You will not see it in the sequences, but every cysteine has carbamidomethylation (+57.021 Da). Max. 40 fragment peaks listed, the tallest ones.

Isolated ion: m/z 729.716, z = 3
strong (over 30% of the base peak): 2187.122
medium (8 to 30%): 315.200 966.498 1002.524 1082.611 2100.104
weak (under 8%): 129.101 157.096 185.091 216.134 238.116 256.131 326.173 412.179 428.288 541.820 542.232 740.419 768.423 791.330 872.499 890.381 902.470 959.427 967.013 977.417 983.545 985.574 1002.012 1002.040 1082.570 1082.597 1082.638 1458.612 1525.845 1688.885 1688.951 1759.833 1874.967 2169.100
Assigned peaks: 129.101: y1-H2O | 157.096: a2 | 185.091: b2 | 216.134: int SK | 238.116: b3-H2O | 256.131: b3 | 315.200: y3 | 412.179: int PAGAD | 428.288: y4 | 740.419: y7-NH3 | 791.330: b8 | 890.381: b9 | 902.470: y16²⁺ | 959.427: b10-H2O | 966.498: y18²⁺ | 977.417: b10 | 985.574: y9 | 1002.012: y19²⁺ | 1082.611: y10 | 1525.845: y14 | 1688.885: y15 | 1759.833: b17 | 1874.967: y17 | 2100.104: y20 | 2187.122: precursor
Plausible peptides:
  SPAGADYEVSKPIDSELLPAK (firm)
Formula: C97H155N23O34 | Calculated mass: 2186.1107 Da | Explained intensity: 78% | Bond coverage: 14 of 20 | Stretches of unproven order: I13-L17, P19-K21

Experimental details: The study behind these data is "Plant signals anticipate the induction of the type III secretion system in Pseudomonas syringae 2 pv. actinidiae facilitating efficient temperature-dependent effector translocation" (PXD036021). Organism(s): Pseudomonas syringae. Secretome of Pseudomonas syringae pv. actinidiae biovar 3 was compared after 24 h in hrp-inducing minimal medium with or without kiwifruit or tomato leaf extract. The study asks how plant signals and temperature affect type III secretion and protein secretion. The enzyme used for digestion was trypsin. Data acquired on TripleTOF 5600.